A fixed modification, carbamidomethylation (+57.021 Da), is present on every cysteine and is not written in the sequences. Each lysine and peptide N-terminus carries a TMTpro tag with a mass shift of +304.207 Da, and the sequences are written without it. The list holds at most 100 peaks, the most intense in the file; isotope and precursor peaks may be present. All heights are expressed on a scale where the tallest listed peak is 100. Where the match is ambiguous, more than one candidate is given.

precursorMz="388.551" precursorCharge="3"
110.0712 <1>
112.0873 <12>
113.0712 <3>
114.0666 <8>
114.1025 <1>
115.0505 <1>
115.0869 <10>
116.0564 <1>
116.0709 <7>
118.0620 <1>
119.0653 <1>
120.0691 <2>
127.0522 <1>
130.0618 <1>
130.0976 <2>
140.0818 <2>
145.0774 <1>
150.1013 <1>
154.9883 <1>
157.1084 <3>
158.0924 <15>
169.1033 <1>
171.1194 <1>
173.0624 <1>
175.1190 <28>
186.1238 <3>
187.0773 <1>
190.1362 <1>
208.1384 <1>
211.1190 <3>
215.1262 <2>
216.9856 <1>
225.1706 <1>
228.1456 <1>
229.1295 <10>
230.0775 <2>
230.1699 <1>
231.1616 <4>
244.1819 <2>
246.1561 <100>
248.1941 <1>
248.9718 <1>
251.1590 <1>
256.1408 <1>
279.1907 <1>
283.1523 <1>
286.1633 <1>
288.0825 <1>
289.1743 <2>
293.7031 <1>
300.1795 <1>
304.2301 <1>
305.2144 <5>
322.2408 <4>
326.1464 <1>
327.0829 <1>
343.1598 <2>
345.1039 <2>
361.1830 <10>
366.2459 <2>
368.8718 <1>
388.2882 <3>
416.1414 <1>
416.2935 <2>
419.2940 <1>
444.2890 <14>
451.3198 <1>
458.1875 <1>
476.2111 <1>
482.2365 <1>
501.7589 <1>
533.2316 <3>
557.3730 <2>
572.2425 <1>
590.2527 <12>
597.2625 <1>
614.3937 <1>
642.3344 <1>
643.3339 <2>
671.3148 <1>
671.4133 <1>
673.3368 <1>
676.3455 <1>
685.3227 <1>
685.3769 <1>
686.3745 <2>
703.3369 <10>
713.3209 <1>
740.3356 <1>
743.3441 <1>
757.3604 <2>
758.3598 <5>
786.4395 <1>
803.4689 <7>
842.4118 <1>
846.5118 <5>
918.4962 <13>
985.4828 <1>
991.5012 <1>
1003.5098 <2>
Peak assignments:
m/z 175.1190: y1
m/z 246.1561: y2
m/z 361.1830: y3
m/z 476.2111: y4
m/z 533.2316: y5
m/z 590.2527: y6
m/z 703.3369: y7
m/z 231.1616: b1^2
m/z 803.4689: b5
m/z 918.4962: b6
m/z 157.1084: y1-18
m/z 158.0924: y1-17
m/z 228.1456: y2-18
m/z 229.1295: y2-17
m/z 572.2425: y6-18
m/z 685.3227: y7-18
m/z 557.3730: b2-17
m/z 279.1907: b2-17^2
m/z 614.3937: b3-17
m/z 671.4133: b4-17
m/z 786.4395: b5-17
m/z 115.0505: int. GG
m/z 230.0775: int. GGD
m/z 288.0825: int. GDD
m/z 343.1598: int. LGGD
m/z 345.1039: int. GGDD
m/z 112.0873: immonium R-17
m/z 305.2144: whole tag
Peptide call: RLGGDDAR [fairly confident]
Modified residues: only the fixed ones
Molecular formula: C41[13C]7H83N15[15N]2O16
Theoretical neutral mass: 1162.6379 Da
Matched intensity: 65%
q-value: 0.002
Taxon: Homo sapiens
Measured neutral mass: 1162.631 Da

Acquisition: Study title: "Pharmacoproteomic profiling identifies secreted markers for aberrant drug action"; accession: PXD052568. The sample was sourced from Homo sapiens. Experimental condition: strain: HepaRG. Protease: trypsin.